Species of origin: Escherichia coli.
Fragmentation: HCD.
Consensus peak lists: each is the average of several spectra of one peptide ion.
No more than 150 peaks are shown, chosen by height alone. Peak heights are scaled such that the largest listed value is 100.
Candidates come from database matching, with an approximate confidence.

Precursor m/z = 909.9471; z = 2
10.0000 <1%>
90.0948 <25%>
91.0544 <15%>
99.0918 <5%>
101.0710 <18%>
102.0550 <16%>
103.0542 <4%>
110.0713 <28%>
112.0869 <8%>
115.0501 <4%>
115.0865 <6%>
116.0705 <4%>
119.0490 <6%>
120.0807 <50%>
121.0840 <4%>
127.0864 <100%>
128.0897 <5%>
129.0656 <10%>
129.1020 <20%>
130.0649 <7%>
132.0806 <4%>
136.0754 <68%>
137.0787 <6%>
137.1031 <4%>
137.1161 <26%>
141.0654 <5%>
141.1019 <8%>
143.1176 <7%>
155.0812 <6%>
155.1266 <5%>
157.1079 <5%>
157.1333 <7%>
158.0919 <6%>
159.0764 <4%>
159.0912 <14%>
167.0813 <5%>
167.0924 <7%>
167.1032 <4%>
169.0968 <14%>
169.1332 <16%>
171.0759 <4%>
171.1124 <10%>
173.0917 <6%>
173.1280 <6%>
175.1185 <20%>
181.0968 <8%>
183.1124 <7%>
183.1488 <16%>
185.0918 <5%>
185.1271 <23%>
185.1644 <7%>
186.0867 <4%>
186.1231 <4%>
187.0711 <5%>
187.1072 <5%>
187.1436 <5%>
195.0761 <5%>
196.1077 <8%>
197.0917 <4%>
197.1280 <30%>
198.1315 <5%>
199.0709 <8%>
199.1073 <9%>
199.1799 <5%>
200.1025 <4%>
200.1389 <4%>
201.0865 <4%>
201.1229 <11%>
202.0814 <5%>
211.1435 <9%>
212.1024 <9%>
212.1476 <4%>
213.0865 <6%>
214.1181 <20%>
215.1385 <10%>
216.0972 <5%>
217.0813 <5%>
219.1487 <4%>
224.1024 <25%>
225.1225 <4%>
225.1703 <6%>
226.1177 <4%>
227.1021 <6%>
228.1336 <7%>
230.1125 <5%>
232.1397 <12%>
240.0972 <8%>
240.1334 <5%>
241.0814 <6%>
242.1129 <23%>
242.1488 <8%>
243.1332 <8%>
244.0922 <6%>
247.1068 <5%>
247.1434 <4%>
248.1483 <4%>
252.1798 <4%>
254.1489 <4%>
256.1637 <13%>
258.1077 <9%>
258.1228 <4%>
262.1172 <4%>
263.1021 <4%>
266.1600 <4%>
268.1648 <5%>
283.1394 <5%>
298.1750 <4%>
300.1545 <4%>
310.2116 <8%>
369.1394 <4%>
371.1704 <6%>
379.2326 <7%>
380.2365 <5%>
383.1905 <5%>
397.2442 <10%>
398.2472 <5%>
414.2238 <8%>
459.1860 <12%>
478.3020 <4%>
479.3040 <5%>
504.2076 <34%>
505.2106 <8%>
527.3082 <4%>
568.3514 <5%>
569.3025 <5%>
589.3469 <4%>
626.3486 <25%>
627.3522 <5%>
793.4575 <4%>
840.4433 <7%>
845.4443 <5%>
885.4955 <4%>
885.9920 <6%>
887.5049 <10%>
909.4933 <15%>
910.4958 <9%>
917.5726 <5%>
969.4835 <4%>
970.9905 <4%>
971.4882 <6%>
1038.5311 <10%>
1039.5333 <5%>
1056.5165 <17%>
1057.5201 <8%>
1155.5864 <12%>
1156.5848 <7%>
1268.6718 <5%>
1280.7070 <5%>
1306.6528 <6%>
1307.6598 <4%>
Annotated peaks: 232.14: y1, 242.11: b2, 504.21: b4, 414.22: y3-H2O, 224.10: b2-H2O, 371.17: b3-H2O, 214.12: a2, 101.07: immonium Q, 102.06: immonium E, 120.08: immonium F, 121.08: immonium F iso1, 505.21: b4 iso1
Putative peptide: PS(+57.02)FDIVSEVDLQEAR(+57.02)
Assignment confidence: 0.60